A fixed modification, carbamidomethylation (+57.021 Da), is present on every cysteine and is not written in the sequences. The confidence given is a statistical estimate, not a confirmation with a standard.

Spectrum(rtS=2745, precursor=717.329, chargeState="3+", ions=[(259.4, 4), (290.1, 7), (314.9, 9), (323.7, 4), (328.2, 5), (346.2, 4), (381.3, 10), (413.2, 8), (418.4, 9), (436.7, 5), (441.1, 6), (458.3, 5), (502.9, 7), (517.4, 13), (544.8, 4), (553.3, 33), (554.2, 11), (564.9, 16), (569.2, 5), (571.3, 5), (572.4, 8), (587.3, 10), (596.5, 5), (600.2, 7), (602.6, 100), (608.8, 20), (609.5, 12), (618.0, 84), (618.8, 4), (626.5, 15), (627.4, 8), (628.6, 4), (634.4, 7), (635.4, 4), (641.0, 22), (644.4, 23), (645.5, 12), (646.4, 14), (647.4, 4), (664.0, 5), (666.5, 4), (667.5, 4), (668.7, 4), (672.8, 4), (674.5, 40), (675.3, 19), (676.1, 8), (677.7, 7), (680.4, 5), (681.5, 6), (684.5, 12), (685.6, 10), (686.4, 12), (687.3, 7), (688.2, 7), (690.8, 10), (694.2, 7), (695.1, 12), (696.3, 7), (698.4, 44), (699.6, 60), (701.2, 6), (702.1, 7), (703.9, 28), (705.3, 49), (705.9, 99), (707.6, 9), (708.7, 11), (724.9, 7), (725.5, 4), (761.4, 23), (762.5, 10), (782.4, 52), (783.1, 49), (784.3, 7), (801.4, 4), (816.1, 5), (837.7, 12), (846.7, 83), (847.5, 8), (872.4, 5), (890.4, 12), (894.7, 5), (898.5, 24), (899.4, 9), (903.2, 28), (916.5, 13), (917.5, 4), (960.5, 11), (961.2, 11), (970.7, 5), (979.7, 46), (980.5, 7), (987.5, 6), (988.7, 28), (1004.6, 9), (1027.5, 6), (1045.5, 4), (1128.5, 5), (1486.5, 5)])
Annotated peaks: {"290.1": "y2 +DR", "418.4": "y3 +K", "517.4": "y4 +V", "259.4": "y4++", "646.4": "y5 +E", "761.4": "y6 +D", "381.3": "y6++", "890.4": "y7 +E", "1004.6": "y8 +N", "502.9": "y8++", "553.3": "y9++ +T", "618.0": "y10++ +E", "724.9": "y12++ +VD", "782.4": "y13++ +D", "846.7": "y14++ +K", "903.2": "y15++ +I", "602.6": "y15+++", "960.5": "y16++ +D", "641.0": "y16+++", "674.5": "y17+++ +T", "346.2": "b3 +ETD", "587.3": "b5 +IK", "801.4": "b7 +DV", "916.5": "b8 +D", "1045.5": "b9 +E", "988.7": "b17++", "872.4": "y7-H2O", "987.5": "y8-NH3", "608.8": "y10-H2O++", "328.2": "b3-H2O", "684.5": "b6-H2O", "898.5": "b8-H2O", "1027.5": "b9-H2O", "1128.5": "b10-H2O", "686.4": "b12-H2O++", "979.7": "b17-H2O++", "564.9": "y14+++ or b10-H2O++", "647.4": "y5 13C", "762.5": "y6 13C", "899.4": "b8-H2O 13C", "917.5": "b8 13C"}
Match: ETDIKDVDETNEDEVKDR
Confidence: 99%
Mods: none; Calculated mass: 2148.9659 Da; Intensity explained: 53%; Source protein: Superkiller protein 3 (SKI3, P17883); Precursor neutral mass: 2148.965 Da; Order not fixed by the main ion series: none

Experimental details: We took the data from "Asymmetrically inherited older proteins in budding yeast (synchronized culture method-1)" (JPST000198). The sample was obtained from Saccharomyces cerevisiae. The sample: material: daughter cells; treatment: alpha-factor synchronization; time: one cell cycle after G1 release; fraction: fraction 2. Enzyme: trypsin. The mass spectrometer was LTQ Orbitrap. The fragment scans are low resolution (about ±0.5 m/z).